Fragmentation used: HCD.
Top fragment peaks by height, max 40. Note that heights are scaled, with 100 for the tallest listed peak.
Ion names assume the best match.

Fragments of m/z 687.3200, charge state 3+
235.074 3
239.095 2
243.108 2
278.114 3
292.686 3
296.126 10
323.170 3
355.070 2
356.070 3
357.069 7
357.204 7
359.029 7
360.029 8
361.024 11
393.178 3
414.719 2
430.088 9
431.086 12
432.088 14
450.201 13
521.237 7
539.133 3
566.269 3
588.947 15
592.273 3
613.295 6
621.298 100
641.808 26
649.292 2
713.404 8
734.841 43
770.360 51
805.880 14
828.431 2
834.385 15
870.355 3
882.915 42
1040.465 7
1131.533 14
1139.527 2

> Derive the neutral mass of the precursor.
2058.938 Da, obtained as 3 × (m/z − 1.00728).

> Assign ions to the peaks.
- 292.69: y5++
- 713.40: y6 +E
- 357.20: y6++
- 828.43: y7 +D
- 414.72: y7++
- 613.30: y12++
- 641.81: y13++ +G
- 734.84: y15++ +GE
- 770.36: y16++ +A
- 805.88: y17++ +A
- 834.39: y18++ +G
- 882.92: y19++ +P
- 588.95: y19+++
- 296.13: b3 +(pyro)-QSP
- 393.18: b4 +P
- 450.20: b5 +G
- 521.24: b6 +A
- 592.27: b7 +A
- 649.29: b8 +G
- 278.11: b3-H2O
- 621.30: a8
- 323.17: int PPGA

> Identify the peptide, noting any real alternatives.
(pyro)-QSPPGAAGEGPGGADDEGPVRR [near certain]